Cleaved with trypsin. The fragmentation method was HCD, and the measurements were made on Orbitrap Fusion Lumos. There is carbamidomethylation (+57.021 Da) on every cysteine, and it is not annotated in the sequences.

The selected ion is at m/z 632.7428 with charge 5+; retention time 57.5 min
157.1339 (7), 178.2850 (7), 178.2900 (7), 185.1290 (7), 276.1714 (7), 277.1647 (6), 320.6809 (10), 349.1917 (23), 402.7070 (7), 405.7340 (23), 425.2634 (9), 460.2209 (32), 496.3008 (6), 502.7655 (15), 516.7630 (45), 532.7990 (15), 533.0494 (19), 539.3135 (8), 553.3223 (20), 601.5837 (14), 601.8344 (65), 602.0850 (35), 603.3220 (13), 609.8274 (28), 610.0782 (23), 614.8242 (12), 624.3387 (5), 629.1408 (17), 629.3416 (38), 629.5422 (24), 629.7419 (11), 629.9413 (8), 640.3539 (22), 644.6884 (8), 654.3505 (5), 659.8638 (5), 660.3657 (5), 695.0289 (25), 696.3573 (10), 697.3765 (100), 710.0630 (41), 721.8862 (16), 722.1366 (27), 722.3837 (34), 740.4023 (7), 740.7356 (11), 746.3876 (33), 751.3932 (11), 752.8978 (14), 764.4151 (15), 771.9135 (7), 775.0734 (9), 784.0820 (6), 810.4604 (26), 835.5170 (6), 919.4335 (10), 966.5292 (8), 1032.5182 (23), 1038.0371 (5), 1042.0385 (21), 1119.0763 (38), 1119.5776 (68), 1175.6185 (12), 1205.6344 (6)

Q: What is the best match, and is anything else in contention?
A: {"FKEYVHDIPVYLIVHDNPGLLGSGAHLR": "99%"}

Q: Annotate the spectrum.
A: 697.3765: y7, 1119.5776: b19(2+) iso1, 516.7630: b8(2+), 710.0630: y20(3+), 1119.0763: b19(2+), 629.3416: prec-NH3(5+), 722.3837: y14(2+), 746.3876: b19(3+), 460.2209: b7(2+), 810.4604: y8, 695.0289: b17(3+), 629.5422: prec-NH3(5+) iso1, 349.1917: y7(2+), 405.7340: y8(2+), 1032.5182: b8, 640.3539: y6, 1042.0385: b17(2+), 553.3223: y5, 629.1408: prec-H2O(5+), 752.8978: b12(2+), 614.8242: b10(2+), 1175.6185: b20(2+), 629.7419: prec-NH3(5+) iso2, 320.6809: y6(2+), 919.4335: b7, 696.3573: b11(2+), 425.2634: y3, 629.9413: prec-NH3(5+) iso3, 966.5292: y18(2+), 539.3135: y11(2+), 644.6884: y18(3+), 276.1714: b2, 771.9135: y15(2+), 402.7070: b6(2+), 277.1647: y5(2+), 784.0820: b20(3+), 496.3008: y4